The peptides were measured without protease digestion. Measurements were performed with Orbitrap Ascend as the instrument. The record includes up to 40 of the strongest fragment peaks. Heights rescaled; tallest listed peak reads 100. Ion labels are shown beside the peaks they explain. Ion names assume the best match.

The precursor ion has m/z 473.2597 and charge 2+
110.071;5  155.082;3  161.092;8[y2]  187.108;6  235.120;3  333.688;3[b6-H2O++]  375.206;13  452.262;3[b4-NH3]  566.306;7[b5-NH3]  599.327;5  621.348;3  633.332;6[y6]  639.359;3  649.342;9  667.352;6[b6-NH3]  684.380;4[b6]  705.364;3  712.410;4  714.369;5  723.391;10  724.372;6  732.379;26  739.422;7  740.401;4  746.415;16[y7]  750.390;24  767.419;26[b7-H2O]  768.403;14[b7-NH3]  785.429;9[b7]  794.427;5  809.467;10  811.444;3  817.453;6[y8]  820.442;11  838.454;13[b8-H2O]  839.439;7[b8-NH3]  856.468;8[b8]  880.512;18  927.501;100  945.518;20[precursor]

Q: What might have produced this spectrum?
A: QAIRNTTAA
Confidence in the match: 99%

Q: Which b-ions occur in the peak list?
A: b6, b7 and b8.

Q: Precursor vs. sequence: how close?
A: Using the theoretical m/z of 473.2592, one obtains an error of +1.0 ppm.